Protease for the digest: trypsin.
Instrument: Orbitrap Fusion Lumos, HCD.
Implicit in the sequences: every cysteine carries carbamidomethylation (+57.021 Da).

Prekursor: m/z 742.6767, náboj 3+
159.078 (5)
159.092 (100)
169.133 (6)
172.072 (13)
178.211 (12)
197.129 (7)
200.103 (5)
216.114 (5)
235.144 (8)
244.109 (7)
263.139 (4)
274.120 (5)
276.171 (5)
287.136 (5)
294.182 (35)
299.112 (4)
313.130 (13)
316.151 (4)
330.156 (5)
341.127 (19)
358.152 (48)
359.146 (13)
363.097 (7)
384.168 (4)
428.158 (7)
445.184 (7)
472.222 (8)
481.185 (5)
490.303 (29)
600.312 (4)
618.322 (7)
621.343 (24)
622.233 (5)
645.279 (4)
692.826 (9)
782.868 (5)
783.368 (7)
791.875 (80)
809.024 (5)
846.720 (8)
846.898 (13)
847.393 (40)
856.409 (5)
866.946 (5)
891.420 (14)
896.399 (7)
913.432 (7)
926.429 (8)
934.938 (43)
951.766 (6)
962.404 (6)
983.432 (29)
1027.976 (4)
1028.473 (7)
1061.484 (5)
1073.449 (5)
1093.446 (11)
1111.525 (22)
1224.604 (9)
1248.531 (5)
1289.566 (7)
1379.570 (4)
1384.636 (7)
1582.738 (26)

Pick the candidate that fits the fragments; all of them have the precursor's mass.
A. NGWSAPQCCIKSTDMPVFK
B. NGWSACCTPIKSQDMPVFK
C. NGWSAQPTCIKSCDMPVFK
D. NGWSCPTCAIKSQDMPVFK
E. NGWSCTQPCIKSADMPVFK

C = NGWSAQPTCIKSCDMPVFK. Match counts for b and y ions: 10 for A, 10 for B, 18 for C, 10 for D and 10 for E.

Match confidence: 99%
Annotated peaks:
159.078,int. SA
159.092,immonium W
172.072,b2
197.129,y3^2
200.103,int. AQ
216.114,int. GW-28
244.109,int. GW
274.120,int. WS
276.171,y2-18
287.136,int. SAQ
294.182,y2
330.156,a3
341.127,b3-17
358.152,b3
363.097,int. SCD
428.158,b4-17
445.184,b4
472.222,int. PTCI
490.303,y4
621.343,y5
692.826,y11^2
782.868,y13-18^2
783.368,y13-17^2
791.875,y13^2
846.898,y14-18^2
847.393,y14-17^2
891.420,y15^2
896.399,y7
926.429,y16-17^2
934.938,y16^2
983.432,y8
1027.976,y17^2
1028.473,y17^2 iso1
1111.525,y9
1224.604,y10
1384.636,y11
1582.738,y13